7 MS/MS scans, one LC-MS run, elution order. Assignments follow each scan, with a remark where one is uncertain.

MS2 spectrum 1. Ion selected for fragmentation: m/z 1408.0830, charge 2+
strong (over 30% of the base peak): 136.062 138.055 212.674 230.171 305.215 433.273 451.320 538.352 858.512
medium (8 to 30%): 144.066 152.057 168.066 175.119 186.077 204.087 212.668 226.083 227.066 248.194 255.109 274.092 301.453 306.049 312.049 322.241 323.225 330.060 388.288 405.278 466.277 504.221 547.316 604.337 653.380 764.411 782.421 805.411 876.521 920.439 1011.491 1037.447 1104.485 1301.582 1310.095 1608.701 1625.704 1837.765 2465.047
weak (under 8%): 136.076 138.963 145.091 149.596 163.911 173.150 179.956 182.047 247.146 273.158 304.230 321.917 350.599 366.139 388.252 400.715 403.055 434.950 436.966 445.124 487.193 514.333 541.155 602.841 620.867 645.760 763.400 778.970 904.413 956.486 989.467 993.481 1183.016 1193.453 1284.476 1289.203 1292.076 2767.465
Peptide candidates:
1. (tmtpro)-QNGSNDS(ph)DRYS(ph)DNDEDSK(tmtpro) via the M+1 peak	0.65
2. (tmtpro)-QNGSNDS(ph)DRY(ph)SDNDEDSK(tmtpro) via the M+1 peak	0.25
3. (tmtpro)-QNGSNDSDRY(ph)S(ph)DNDEDSK(tmtpro) via the M+1 peak	0.10
Ion assignments for the leading candidate: y(2) (538.352), whole tag (305.215), b(1) (433.273), y(1) (451.320), b(2) (547.316), y(4) (782.421), b(6) (920.439), y(6) (1011.491), y(4)-18 (764.411), y(3) (653.380), b(3) (604.337), b(5) (805.411), b(8)-98 (1104.485), a(1) (405.278), imm Y (136.076), y(6)-18 (993.481), b(7)-98 (989.467)

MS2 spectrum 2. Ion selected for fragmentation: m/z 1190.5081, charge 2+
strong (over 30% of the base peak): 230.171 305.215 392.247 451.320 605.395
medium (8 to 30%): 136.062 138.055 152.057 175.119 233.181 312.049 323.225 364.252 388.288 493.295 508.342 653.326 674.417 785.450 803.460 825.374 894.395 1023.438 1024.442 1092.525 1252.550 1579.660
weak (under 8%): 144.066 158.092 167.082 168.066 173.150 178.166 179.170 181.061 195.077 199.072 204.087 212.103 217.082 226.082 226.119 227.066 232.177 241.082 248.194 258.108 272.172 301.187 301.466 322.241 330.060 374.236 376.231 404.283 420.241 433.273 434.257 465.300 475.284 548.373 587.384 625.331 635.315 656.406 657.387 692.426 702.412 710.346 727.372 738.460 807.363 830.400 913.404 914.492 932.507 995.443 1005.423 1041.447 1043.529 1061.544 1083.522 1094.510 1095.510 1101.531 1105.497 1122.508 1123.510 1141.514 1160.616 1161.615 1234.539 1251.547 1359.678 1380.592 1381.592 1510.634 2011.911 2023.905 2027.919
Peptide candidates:
1. (tmtpro)-STC(cam)GDS(ph)EVEEES(ph)PGK(tmtpro) via the M+1 peak	0.99
Ion assignments: y(3) (605.395), y(1) (451.320), whole tag (305.215), b(1) (392.247), b(5) (825.374), y(2) (508.342), b(7)-98 13C (1024.442), b(7)-98 (1023.438), b(6)-98 (894.395), y(5)-98 (803.460), b(9)-98 13C (1252.550), y(4)-98 (674.417), b(2) (493.295), a(1) (364.252), b(3) (653.326), y(7)-98 (1061.544), b(8)-98 13C (1123.510), b(2)-18 (475.284), a(3) (625.331), b(10)-98 13C (1381.592), b(4) (710.346), b(8)-98 (1122.508), y(6)-98 (932.507), b(10)-98 (1380.592), b(9)-98 (1251.547), a(2) (465.300), b(5)-18 (807.363), y(7)-18 (1141.514), y(8)-98 13C (1161.615), y(3)-18 (587.384), b(3)-18 (635.315), y(8)-98 (1160.616)

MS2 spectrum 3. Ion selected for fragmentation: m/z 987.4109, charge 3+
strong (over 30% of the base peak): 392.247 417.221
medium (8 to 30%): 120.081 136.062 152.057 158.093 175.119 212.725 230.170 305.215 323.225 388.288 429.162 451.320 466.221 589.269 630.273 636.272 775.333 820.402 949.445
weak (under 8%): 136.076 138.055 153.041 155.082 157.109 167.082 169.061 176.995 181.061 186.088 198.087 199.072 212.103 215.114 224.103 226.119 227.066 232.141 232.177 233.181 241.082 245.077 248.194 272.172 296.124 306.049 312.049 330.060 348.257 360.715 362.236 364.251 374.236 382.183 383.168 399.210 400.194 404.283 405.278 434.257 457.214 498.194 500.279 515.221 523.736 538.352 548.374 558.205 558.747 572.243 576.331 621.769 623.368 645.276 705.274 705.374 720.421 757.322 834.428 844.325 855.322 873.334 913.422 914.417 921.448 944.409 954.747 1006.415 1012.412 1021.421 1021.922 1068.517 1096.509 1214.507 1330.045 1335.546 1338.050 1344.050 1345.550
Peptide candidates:
1. (tmtpro)-SPSEDEFLSC(cam)DS(ph)SSDRGEGDGQGR via the M+2 peak	0.35
2. (tmtpro)-SPSEDEFLSC(cam)DSS(ph)SDRGEGDGQGR via the M+2 peak	0.35
3. (tmtpro)-SPSEDEFLSC(cam)DSSS(ph)DRGEGDGQGR via the M+2 peak	0.25
Ion assignments for the leading candidate: y(4) (417.221), b(1) (392.247), y(1) (175.119), whole tag (305.215), y(6) (589.269), y(9)^2+ (466.221), y(8) (775.333), b(5) (820.402), b(6) (949.445), y(1)-17 (158.093), imm F (120.081), internal PSED (429.162), y(5)-17 (515.221), a(1) (364.251), internal ED-18 (227.066), y(2)-17 (215.114), internal ED (245.077), y(4)-17 (400.194), b(4) (705.374), b(3) (576.331), y(8)-18 (757.322), y(13)-98^2+ (645.276), internal PSEDE (558.205), internal PSEDEF (705.274), y(4)-18 (399.210), y(2) (232.141), y(9)-18 13C (914.417), internal GQ (186.088), b(7) (1096.509), y(9)-18 (913.422), y(6)-17 (572.243), a(6) (921.448), y(10)^2+ (523.736), y(9)-18^2+ (457.214), a(7) (1068.517), y(1)-18 (157.109)

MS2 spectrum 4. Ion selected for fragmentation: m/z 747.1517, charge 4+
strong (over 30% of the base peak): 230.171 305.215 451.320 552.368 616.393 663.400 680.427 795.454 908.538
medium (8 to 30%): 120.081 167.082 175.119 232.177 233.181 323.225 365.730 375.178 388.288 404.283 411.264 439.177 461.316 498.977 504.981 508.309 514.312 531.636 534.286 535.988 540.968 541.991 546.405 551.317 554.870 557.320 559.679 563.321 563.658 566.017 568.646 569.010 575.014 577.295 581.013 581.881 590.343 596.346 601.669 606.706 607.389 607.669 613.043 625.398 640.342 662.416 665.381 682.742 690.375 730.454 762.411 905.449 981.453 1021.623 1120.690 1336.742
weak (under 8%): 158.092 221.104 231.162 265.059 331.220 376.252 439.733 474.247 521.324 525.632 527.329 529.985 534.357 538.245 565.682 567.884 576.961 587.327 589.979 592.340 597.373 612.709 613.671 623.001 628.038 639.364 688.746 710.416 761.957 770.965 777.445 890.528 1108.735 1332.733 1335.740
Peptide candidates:
1. (tmtpro)-RISS(ph)K(tmtpro)S(ph)PGHM(ox)VILN(deam)QTK(tmtpro)	0.90
Ion assignments: y(1) (451.320), y(2) (552.368), y(4) (795.454), y(5) (908.538), y(3) (680.427), y(3)-17 (663.400), whole tag (305.215), b(6)-98^2+ (665.381), y(6) (1021.623), y(3)-18 (662.416), b(1) (461.316), b(4)-98^2+ (365.730), b(4)-98 (730.454), internal PGHM(ox) (439.177), b(5)-98^2+ (581.881), a(2) (546.405), y(7) (1120.690), b(3)^2+ (331.220), y(4)-18 (777.445), y(2)-18 (534.357), internal PGHM(ox)V (538.245), y(5)-18 (890.528), b(1)^2+ (231.162)

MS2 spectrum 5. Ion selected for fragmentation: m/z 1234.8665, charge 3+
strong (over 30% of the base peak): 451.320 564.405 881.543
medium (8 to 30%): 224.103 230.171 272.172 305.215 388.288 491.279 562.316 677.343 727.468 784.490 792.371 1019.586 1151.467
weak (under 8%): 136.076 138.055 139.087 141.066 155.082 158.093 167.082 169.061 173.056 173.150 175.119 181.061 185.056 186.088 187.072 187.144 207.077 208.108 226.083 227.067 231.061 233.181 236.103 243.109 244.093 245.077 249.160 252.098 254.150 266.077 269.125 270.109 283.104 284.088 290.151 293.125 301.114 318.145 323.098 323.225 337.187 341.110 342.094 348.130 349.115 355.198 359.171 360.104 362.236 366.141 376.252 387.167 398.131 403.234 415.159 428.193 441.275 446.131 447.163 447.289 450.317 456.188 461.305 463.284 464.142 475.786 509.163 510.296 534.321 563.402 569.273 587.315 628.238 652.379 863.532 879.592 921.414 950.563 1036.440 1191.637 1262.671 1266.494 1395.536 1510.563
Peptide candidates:
1. (tmtpro)-GEADDEDDDEDGQDNQGTLADGSS(ph)PGYLK(tmtpro) via the M+1 peak	0.98
Ion assignments: y(1) (451.320), y(2) (564.405), y(5) (881.543), y(3) (727.468), b(5) (792.371), b(4) (677.343), y(4) (784.490), b(2) (491.279), whole tag (305.215), b(8) (1151.467), b(3) (562.316), internal PGY (318.145), internal PG (155.082), imm Y (136.076), b(7) (1036.440), b(6) (921.414), b(9) (1266.494), b(1) (362.236), y(6)-98 (950.563), b(10) (1395.536), y(5)^2+ (441.275), a(2) (463.284), internal GQ (186.088), b(11) (1510.563), internal DE-18 (227.067), internal DE (245.077), internal NQ (243.109), internal DGQ (301.114), internal QD (244.093), internal GQ-28 (158.093), a(3) (534.321), y(6)-98^2+ (475.786), internal DD (231.061), internal DDE-18 (342.094), internal AD (187.072), internal DDE (360.104), internal GQDN (415.159), internal DG (173.056)

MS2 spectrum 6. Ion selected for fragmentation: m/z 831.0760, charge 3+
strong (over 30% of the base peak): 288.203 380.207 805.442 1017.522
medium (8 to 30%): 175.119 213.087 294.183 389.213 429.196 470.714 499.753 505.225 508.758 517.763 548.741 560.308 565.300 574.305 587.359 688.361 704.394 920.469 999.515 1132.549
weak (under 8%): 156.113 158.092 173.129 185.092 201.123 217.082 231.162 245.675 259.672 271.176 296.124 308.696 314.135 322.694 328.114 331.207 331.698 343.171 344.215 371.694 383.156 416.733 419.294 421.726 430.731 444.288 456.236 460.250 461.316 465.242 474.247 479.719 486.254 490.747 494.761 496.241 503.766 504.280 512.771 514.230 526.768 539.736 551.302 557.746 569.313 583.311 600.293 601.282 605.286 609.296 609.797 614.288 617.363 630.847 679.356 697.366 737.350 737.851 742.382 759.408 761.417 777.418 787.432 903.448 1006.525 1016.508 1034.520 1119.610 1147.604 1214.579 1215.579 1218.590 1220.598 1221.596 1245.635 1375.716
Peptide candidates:
1. (tmtpro)-RGS(ph)GDTSSLIDPDTSLSELR via the M+1 peak	0.99
Ion assignments: y(9) (1017.522), y(7) (805.442), y(2) (288.203), b(5)-98^2+ (380.207), b(3)-98^2+ (294.183), y(1) (175.119), b(8)-98^2+ (517.763), b(5)^2+ (429.196), b(11)-98^2+ (688.361), internal DP (213.087), y(6) (704.394), b(9)-98^2+ (574.305), y(8) (920.469), b(6)-18^2+ (470.714), b(3)-98 (587.359), y(10) (1132.549), y(9)-18 (999.515), b(8)-18^2+ (557.746), b(5)-98 (759.408), y(4) (504.280), y(5) (617.363), internal PDT (314.135), y(7)-18 (787.432), b(9)-18^2+ (614.288), b(8)-98 (1034.520), internal DP-28 (185.092), y(2)-17 (271.176), b(7)-98^2+ (474.247), b(10)-98^2+ (630.847), b(1)^2+ (231.162), y(1)-17 (158.092), internal DT (217.082), b(11)-98 (1375.716), internal PDT-18 (296.124), b(4)-98^2+ (322.694), b(1) (461.316), y(11) (1245.635), internal SL (201.123), b(9)-98 (1147.604), internal SL-28 (173.129), b(3)^2+ (343.171), b(2)^2+ (259.672), internal DPD (328.114), b(6)^2+ (479.719), y(17)^2+ (903.448), b(11)^2+ 13C (737.851), internal PDTSLS (601.282), b(11)^2+ (737.350), b(6)-98^2+ (430.731), b(7)-18^2+ (514.230)

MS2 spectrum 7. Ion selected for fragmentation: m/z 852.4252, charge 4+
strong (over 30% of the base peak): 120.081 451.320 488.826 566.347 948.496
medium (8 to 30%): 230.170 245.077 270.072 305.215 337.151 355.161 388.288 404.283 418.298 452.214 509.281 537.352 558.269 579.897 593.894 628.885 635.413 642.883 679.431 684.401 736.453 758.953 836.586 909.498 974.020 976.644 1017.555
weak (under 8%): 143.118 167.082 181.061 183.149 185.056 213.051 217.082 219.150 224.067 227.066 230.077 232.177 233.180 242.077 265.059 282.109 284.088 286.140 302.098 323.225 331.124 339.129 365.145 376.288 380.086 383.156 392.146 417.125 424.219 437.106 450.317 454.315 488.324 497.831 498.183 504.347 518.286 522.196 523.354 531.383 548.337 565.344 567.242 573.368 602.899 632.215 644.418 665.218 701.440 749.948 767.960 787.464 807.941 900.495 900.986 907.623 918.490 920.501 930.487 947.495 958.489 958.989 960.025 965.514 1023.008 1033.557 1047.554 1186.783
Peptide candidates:
1. (tmtpro)-VK(tmtpro)AS(ph)PITNDGEDEFVPS(ph)DGLDK(tmtpro) via the M+1 peak	0.99
Ion assignments: y(2) (566.347), y(1) (451.320), imm F (120.081), b(4)-98^2+ (488.826), y(4) (736.453), y(7)-98^2+ (509.281), b(6)-98^2+ (593.894), b(4)-98 (976.644), whole tag (305.215), b(6)^2+ (642.883), y(7)-98 (1017.555), b(9)-98^2+ (758.953), b(13)-98^2+ (974.020), b(1) (404.283), y(7)^2+ (558.269), b(12)-98^2+ (909.498), internal ED (245.077), b(7)-18^2+ (684.401), b(2) (836.586), b(5)-98^2+ (537.352), y(3) (679.431), b(7)-98^2+ (644.418), b(9)^2+ (807.941), a(1) (376.288), b(8)-98^2+ (701.440), y(6)-98 (920.501), b(3)^2+ (454.315), b(13)^2+ (1023.008), b(12)^2+ 13C (958.989), y(2)-18 (548.337), b(3) (907.623), b(12)^2+ (958.489), internal S(ph)P (265.059), internal PS(ph)D (380.086), internal DGE (302.098), internal PS(ph)DG (437.106), b(10)-98^2+ (787.464), internal ED-18 (227.066), internal K(tmtpro)A (504.347), b(14)-98^2+ (1047.554), internal PS(ph)DGLD (665.218), internal DEF (392.146), internal DGE-18 (284.088), internal ED-28 (217.082), internal DGED (417.125), b(6)-98 (1186.783), internal DGL (286.140), internal ND (230.077), internal TND (331.124)

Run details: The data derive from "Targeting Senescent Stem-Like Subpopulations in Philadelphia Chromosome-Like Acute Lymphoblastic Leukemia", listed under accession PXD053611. Sample origin: Mus musculus. Recorded for this sample: run type: fraction series; material: leukemia cells from xenograft; health: CRLF2-rearranged Ph-like B-cell acute lymphoblastic leukemia; treatment: ruxolitinib in vivo; extract: TiO2 phosphopeptide enrichment; mixed channels: ruxolitinib 0, 3, 7, 28, 56 days in two xenograft models; fraction: 5. The digest was prepared with trypsin. Instrument and fragmentation method: Q Exactive HF, HCD.